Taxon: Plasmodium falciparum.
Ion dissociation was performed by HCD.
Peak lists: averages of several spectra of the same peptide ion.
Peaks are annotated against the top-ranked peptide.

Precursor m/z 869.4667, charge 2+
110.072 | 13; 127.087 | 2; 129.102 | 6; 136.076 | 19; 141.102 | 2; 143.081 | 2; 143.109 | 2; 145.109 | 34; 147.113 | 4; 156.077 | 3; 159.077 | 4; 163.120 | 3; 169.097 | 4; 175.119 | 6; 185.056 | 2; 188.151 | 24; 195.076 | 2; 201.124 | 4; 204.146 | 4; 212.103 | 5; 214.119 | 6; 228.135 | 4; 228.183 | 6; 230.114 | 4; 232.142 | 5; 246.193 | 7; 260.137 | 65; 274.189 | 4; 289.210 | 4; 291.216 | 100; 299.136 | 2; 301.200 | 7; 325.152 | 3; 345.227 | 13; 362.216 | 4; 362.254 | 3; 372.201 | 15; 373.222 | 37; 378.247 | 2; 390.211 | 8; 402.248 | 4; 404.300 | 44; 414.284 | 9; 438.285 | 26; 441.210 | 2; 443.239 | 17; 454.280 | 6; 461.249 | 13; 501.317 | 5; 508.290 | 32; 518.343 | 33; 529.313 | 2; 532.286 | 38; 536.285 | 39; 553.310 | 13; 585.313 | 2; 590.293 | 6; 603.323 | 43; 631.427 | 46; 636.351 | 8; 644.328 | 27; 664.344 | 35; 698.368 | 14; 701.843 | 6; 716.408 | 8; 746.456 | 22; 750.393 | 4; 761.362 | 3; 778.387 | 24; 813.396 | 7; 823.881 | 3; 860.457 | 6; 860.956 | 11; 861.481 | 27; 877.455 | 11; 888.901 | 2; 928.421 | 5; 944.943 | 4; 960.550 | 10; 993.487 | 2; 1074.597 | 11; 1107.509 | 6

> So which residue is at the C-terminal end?
The residue is lysine (K).

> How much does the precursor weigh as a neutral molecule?
Evaluating 2 × (m/z − 1.00728) gives 1736.919 Da.

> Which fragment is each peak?
  291.22 y(1)
  260.14 b(1)
  631.43 y(4)
  404.30 y(2)
  536.29 b(3)
  373.22 b(2)
  664.34 b(4)
  145.11 tag ion
  518.34 y(3)
  508.29 a(3)
  861.48 y(6)
  778.39 b(5)
  746.46 y(5)
  136.08 Y immonium
  345.23 a(2)
  1074.60 y(8)
  877.46 b(6)
  860.96 precursor-NH3++
  960.55 y(7)
  636.35 a(4)
  1107.51 b(8)
  214.12 internal NV
  860.46 precursor-H2O++
  232.14 a(1)
  501.32 y(3)-NH3
  228.14 internal LN
  750.39 a(5)
  274.19 y(1)-NH3
  761.36 b(5)-NH3

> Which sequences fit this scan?
(+144.10)-DIYQNVDDLNIK(+144.10)
Conf.: 99%

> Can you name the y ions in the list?
y1, y2, y3, y4, y5, y6, y7 and y8.

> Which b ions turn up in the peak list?
b1, b2, b3, b4, b5, b6 and b8.

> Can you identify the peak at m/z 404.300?
The ion at m/z 404.300 is y(2), corresponding to the last 2 residues (IK), charge 1+.